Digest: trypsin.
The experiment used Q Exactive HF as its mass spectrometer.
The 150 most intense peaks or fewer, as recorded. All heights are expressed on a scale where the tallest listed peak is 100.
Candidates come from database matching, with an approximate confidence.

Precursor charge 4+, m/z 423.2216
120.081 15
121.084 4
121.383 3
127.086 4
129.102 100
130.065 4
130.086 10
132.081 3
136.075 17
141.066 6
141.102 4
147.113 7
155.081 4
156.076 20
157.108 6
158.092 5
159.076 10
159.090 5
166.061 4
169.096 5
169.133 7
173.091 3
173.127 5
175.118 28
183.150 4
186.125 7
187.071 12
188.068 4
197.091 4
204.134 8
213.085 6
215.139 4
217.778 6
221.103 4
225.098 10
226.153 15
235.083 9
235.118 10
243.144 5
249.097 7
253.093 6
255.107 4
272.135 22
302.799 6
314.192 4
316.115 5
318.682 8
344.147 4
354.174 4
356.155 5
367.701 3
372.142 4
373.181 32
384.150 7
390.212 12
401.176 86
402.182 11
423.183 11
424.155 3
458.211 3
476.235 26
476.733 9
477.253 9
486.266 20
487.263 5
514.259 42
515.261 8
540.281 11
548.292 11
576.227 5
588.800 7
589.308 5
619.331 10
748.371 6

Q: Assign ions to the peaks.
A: 136.075 is Imm-Y, 157.108 is y1-H2O, 158.092 is y1-NH3, 159.076 is int GE-CO, 175.118 is y1, 186.125 is int KG, 187.071 is int GE, 226.153 is int PK, 255.107 is b2-NH3, 272.135 is b2, 314.192 is y2-NH3, 316.115 is int GEE, 318.682 is y5^2+, 373.181 is a3, 384.150 is b3-NH3, 401.176 is b3, 402.182 is b3 13C, 476.235 is y8^2+, 476.733 is y8^2+ 13C, 477.253 is y3-NH3, 486.266 is a4, 514.259 is b4, 515.261 is b4 13C, 540.281 is y9^2+, 548.292 is y4-NH3, 619.331 is y5-NH3, 748.371 is y6-NH3

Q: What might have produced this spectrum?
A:
1) RDELPKGEEAAYRR | 99%

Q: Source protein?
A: 60S ribosomal protein L13 (IFM46972_10174, A0A8H3SAR8, Aspergillus udagawae), residues 193 to 206; it is shared, with other genes numbering 4.